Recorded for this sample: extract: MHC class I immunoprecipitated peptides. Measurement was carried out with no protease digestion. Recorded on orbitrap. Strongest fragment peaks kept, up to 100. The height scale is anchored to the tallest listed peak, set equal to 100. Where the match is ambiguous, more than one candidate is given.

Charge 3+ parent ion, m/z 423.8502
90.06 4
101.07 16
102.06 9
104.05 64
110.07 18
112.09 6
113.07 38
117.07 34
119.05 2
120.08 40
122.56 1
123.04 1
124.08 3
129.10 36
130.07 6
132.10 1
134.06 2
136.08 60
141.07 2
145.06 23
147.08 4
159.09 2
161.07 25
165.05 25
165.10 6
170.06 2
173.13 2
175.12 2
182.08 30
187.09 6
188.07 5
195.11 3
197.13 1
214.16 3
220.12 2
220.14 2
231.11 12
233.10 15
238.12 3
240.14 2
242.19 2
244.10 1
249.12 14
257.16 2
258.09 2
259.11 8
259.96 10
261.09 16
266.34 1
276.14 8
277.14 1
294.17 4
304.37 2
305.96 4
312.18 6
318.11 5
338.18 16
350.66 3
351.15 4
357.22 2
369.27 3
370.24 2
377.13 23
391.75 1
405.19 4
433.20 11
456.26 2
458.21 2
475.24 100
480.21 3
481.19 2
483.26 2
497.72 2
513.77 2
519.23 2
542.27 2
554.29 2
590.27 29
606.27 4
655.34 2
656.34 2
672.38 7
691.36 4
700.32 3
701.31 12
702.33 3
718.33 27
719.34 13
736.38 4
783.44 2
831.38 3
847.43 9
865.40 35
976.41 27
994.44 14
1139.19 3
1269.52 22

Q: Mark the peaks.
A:
mz,ion
182.08,y1 +Y
338.18,y2 +R
475.24,y3 +H
238.12,y3++
590.27,y4 +D
718.33,y5 +Q
865.40,y6 +F
433.20,y6++
994.44,y7 +E
497.72,y7++
145.06,b2 +SG
458.21,y3-NH3
700.32,y5-H2O
701.31,y5-NH3
350.66,y5-H2O++
351.15,y5-NH3++
258.09,b3-H2O
117.07,a2
233.10,int ME-CO
244.10,int QD
261.09,int ME
276.14,int FQ
294.17,int HR
318.11,int GME
101.07,immonium Q
102.06,immonium E
104.05,immonium M
110.07,immonium H
112.09,immonium R-NH3
120.08,immonium F
136.08,immonium Y

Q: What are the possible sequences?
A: SGMEFQDHRY
ID confidence: 99%